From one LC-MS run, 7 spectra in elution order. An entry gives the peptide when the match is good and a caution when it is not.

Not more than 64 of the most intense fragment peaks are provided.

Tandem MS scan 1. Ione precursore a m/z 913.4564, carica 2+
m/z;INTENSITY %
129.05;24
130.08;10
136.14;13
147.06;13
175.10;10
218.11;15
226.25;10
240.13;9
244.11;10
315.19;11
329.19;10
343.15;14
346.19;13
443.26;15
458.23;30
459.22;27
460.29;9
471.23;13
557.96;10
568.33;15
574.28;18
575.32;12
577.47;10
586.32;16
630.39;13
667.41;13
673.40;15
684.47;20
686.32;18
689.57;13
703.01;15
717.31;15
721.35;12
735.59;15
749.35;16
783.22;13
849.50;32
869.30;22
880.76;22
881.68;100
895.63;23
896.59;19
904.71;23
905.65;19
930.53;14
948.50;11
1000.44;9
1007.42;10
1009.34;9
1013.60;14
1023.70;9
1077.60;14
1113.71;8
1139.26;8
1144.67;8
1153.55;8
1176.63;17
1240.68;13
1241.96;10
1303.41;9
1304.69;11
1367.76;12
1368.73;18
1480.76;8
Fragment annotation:
y1 147.06
y2 218.11
y3 346.19
y5 574.28
y6 673.40
y8 930.53
y9 1077.60
y10 1240.68
y12 1368.73
y15²⁺ 849.50
b2 244.11
b3 343.15
b4 458.23
b6 586.32
b7 749.35
b10 1153.55
b10²⁺ 577.47
b12 1367.76
b13 1480.76
y1-H2O 129.05
y3-NH3 329.19
b6-H2O 568.33
b9-H2O 1007.42
a3 315.19
a7 721.35
parent-H2O²⁺ 904.71
imm(Y) 136.14
Peptide: KDVDGAYM[Oxidation]T[Formyl]KVDLQAK
Confidence: moderate
Other possibilities: KDVDGAYM[Oxidation]TK[Formyl]VDLQAK [very weak]
Too few site-determining ions to place the modification firmly.
Protein match: Keratin, type II cytoskeletal 1 (KRT1, P04264)
Species: Homo sapiens

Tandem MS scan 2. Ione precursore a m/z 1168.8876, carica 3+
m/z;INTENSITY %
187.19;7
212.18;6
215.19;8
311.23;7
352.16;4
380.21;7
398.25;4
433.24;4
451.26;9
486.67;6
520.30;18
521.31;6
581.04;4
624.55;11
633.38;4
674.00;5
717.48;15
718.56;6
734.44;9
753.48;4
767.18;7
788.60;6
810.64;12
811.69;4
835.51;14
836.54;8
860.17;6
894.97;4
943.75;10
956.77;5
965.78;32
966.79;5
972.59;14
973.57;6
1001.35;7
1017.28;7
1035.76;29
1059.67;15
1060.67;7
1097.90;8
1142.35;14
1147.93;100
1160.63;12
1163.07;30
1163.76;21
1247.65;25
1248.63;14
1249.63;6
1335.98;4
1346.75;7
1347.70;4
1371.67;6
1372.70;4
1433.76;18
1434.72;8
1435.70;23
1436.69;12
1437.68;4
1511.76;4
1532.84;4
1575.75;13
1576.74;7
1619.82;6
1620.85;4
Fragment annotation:
y5 433.24
y6 520.30
y7 633.38
y8 734.44
y9 835.51
y10 972.59
y11 1059.67
y12 1160.63
y12²⁺ 581.04
y13 1247.65
y13²⁺ 624.55
y14 1346.75
y14²⁺ 674.00
y15 1433.76
y16 1532.84
y16²⁺ 767.18
y17 1619.82
y17²⁺ 810.64
y18²⁺ 860.17
y20²⁺ 965.78
y21²⁺ 1001.35
b2 215.19
b15 1575.75
b15²⁺ 788.60
b18²⁺ 943.75
a2 187.19
y15²⁺ or y8-NH3 717.48
parent-H2O³⁺ 1163.07
y6 iso1 521.31
y9 iso1 836.54
y10 iso1 973.57
y11 iso1 1060.67
y13 iso1 1248.63
y14 iso1 1347.70
y15 iso1 1434.72
b15 iso1 1576.74
y17 iso1 1620.85
Peptide: TLLEGE[Dehydrated]ESRMSGECAPNVSVSVSTSHTTISGGGSR
Confidence: very weak
Other possibilities: TLLEGEESRMSGE[Dehydrated]CAPNVSVSVSTSHTTISGGGSR [very weak]; TLLEGEE[Dehydrated]SRMSGECAPNVSVSVSTSHTTISGGGSR [very weak]; TLLE[Dehydrated]GEESRMSGECAPNVSVSVSTSHTTISGGGSR [very weak]
Too few site-determining ions to place the modification firmly.

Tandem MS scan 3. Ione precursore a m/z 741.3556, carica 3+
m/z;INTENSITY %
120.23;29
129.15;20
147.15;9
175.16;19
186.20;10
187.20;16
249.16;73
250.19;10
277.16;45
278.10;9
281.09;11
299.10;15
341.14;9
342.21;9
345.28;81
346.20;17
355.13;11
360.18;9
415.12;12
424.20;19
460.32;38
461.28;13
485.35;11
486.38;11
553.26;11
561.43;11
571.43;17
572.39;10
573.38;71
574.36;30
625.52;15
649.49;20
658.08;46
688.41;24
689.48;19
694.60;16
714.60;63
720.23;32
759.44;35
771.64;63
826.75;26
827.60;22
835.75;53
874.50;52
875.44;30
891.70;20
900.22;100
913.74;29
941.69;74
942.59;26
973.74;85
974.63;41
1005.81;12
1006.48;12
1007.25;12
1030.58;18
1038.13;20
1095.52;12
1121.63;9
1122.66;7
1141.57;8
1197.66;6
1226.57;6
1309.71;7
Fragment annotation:
y1 175.16
y3 345.28
y4 460.32
y5 573.38
y6 688.41
y7 759.44
y8 874.50
y10 1030.58
y12²⁺ 658.08
y13²⁺ 714.60
y14²⁺ 771.64
y15²⁺ 835.75
y16²⁺ 900.22
y17²⁺ 973.74
y18²⁺ 1038.13
b2 277.16
b3 424.20
b4 553.26
b5²⁺ 341.14
b10²⁺ 625.52
y11-NH3 1141.57
a2 249.16
y4 iso1 461.28
y5 iso1 574.36
y8 iso1 875.44
Peptide: FEM[Oxidation]EQNLRQGVDADIN[Deamidated]GLR
Confidence: strong
PTMs: oxidation on M3 and deamidation on N16
Chemical formula: C92H148N28O34S
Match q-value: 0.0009
Protein match: Keratin, type I cytoskeletal 9 (KRT9, P35527)
Species: Homo sapiens

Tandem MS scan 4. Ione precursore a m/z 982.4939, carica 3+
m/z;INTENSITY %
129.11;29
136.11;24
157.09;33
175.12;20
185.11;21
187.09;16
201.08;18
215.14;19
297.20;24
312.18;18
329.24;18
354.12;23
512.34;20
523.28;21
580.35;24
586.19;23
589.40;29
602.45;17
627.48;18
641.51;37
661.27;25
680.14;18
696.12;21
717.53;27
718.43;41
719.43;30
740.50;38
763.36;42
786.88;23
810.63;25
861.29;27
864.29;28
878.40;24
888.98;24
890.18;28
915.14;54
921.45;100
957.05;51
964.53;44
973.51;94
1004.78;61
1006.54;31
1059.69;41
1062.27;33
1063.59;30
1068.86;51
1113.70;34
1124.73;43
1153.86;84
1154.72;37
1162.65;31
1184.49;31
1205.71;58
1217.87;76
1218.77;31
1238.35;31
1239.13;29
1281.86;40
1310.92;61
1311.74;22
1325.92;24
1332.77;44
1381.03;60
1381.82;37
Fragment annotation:
y1 175.12
y3 329.24
y5 589.40
y7 763.36
y8 878.40
y9 1006.54
y11 1162.65
y14²⁺ 740.50
y19²⁺ 1004.78
y20²⁺ 1068.86
y22²⁺ 1153.86
y23²⁺ 1217.87
y24²⁺ 1281.86
y26²⁺ 1381.03
b2 185.11
b7 696.12
b16²⁺ 810.63
y2-NH3 215.14
y3-NH3 312.18
y8-NH3 861.29
a2 or y1-H2O 157.09
imm(Y) 136.11
Peptide: ALPTQQGLQGRPAFPGYGVQDSSPYPGR selected as M+1
Confidence: weak
Other possibilities: ALPTQ[Deamidated]QGLQGRPAFPGYGVQDSSPYPGR [very weak]; ALPTQQGLQ[Deamidated]GRPAFPGYGVQDSSPYPGR [very weak]
Protein match: Retinoic acid-induced protein 1 (RAI1, Q7Z5J4)
Species: Homo sapiens

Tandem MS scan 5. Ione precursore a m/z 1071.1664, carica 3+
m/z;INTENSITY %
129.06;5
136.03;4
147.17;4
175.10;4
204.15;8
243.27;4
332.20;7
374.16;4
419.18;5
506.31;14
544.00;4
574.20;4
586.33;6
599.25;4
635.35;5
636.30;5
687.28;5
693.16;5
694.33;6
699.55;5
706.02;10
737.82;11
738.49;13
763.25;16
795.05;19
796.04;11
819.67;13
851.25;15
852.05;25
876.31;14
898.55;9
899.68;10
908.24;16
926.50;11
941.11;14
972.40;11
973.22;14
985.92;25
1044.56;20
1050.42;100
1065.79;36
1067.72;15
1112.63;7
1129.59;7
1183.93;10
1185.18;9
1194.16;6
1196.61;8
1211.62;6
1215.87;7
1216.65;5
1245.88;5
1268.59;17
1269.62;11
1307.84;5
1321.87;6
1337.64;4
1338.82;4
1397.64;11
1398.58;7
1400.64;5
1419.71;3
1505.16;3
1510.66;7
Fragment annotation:
y1 147.17
y2 204.15
y4 332.20
y5 419.18
y6 506.31
y7 635.35
y12 1211.62
y13 1268.59
y14 1397.64
y14²⁺ 699.55
y15 1510.66
b10 1337.64
b11²⁺ 737.82
b12²⁺ 795.05
b14²⁺ 908.24
b15²⁺ 972.40
b20²⁺ 1215.87
b7-H2O 898.55
imm(Y) 136.03
y14 iso1 1398.58
Peptide: M[Oxidation]RLEKEIET[Formyl]YHNLLEGGQEDFESSGAGK
Confidence: weak
Other possibilities: M[Oxidation]RLEK[Formyl]EIETYHNLLEGGQEDFESSGAGK [very weak]
Too few site-determining ions to place the modification firmly.

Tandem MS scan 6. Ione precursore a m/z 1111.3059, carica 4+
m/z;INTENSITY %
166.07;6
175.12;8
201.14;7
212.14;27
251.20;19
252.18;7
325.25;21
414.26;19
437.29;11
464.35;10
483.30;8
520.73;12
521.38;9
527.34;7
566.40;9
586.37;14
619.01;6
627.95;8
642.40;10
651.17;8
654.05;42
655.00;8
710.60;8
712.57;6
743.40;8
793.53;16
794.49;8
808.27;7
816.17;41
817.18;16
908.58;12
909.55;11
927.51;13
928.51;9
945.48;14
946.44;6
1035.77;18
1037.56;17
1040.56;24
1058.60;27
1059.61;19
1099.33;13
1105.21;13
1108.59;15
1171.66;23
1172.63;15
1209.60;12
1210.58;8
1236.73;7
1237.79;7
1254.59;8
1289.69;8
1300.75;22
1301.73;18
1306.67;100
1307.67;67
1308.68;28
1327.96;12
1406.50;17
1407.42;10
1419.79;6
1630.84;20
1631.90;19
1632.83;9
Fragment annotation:
y1 175.12
y3 437.29
y4 566.40
y6 793.53
y7 908.58
y8 1037.56
y9 1108.59
y10 1209.60
y11 1306.67
y11²⁺ 654.05
y12 1419.79
y12²⁺ 710.60
y14 1630.84
y14²⁺ 816.17
b2 251.20
b3 414.26
b4 527.34
b5 642.40
b6 743.40
b8 945.48
b9 1058.60
b10 1171.66
b10²⁺ 586.37
b11 1300.75
b11²⁺ 651.17
b26²⁺ 1406.50
y11-NH3 1289.69
b8-H2O 927.51
b9-H2O 1040.56
y6 iso1 794.49
b8-H2O iso1 928.51
b8 iso1 946.44
b9 iso1 1059.61
b10 iso1 1172.63
y10 iso1 1210.58
b11 iso1 1301.73
y11 iso1 1307.67
y14 iso1 1631.90
Peptide: IHYLDTTTLIEPAPRYPSPPM[Oxidation]GSVSAPNLPTAEDNLEYVR selected as M+1
Confidence: strong
PTMs: oxidation on M21
Chemical formula: C198H306N50O64S
Protein match: Crk-like protein (CRKL, P46109)
Species: Homo sapiens

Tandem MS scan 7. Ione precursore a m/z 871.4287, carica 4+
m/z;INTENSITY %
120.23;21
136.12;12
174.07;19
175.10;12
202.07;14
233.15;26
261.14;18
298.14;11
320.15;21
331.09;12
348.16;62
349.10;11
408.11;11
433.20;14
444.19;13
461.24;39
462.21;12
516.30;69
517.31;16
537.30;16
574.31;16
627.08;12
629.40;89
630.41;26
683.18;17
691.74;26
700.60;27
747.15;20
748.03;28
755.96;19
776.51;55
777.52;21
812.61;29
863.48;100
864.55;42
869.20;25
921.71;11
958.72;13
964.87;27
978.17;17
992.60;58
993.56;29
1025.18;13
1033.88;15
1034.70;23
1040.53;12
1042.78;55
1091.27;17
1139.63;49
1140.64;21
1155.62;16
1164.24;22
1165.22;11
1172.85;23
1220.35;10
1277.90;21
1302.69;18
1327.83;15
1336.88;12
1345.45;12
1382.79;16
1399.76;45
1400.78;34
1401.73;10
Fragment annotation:
y4 516.30
y5 629.40
y6 776.51
y7 863.48
y8 992.60
y9 1139.63
y10 1302.69
y11 1399.76
y11²⁺ 700.60
y20²⁺ 1220.35
y21²⁺ 1277.90
b2 348.16
b3 461.24
b4 574.31
b15²⁺ 921.71
b16²⁺ 978.17
b17²⁺ 1042.78
b18²⁺ 1091.27
b19²⁺ 1172.85
a2 320.15
a3 433.20
imm(F) 120.23
imm(Y) 136.12
b3 iso1 462.21
y4 iso1 517.31
y5 iso1 630.41
y6 iso1 777.52
y8 iso1 993.56
y9 iso1 1140.64
y11 iso1 1400.78
Peptide: W[Dioxidation]ELLQQVDTSTRTHNLEPYFESFINNLR
Confidence: strong
PTMs: dioxidation on W1
Chemical formula: C155H232N42O50
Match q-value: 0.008
Protein match: Keratin, type II cytoskeletal 1 (KRT1, P04264)
Species: Homo sapiens

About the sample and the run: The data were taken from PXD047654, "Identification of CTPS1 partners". The sample derives from Homo sapiens. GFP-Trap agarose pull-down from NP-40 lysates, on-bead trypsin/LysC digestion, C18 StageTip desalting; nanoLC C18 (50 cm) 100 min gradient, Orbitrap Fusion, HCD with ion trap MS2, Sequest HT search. Digestion of the proteins employed trypsin. Mass spectrometer: Orbitrap Fusion. Fragmentation method: HCD. Fragments were measured at unit resolution, so match them within 0.5 m/z.